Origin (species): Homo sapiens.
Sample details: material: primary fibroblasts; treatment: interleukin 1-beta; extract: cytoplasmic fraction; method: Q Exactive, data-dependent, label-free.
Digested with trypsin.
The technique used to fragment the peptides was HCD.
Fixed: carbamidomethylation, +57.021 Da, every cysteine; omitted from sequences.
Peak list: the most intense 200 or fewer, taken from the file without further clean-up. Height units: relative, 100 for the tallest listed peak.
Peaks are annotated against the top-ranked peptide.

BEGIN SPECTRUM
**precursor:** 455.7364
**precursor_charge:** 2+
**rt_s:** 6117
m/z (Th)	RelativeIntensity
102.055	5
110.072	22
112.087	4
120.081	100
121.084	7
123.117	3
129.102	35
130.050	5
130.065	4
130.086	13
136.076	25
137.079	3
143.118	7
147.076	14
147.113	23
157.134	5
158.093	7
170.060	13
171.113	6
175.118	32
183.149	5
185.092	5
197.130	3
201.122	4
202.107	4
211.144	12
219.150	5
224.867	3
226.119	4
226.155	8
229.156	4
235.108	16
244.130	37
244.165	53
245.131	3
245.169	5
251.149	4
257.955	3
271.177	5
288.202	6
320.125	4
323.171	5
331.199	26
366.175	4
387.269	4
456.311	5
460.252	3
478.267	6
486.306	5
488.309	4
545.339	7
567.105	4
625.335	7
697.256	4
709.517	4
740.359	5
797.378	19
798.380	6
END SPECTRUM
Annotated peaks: 120.081: Imm-F, 121.084: Imm-F M+1, 129.102: y1-18, 130.086: y1-17, 143.118: a2, 147.113: y1, 171.113: b2, 185.092: int SP, 226.155: y2-18, 235.108: int FS, 244.165: y2, 245.169: y2 M+1, 320.125: int GN(+0.98)F, 331.199: y3, 460.252: y4-18, 478.267: y4, 625.335: y5, 740.359: y6, 797.378: y7, 798.380: y7 M+1
Putative peptide: LGN(+0.98)FFSPK (99%)
Molecular formula: C44H63N9O12
Mass error: -1.5 ppm
Share of listed intensity explained: 55%
Cleavages seen: 7 of 7
Taxon: Homo sapiens
Measured neutral mass: 909.458 Da
Order taken from the database: none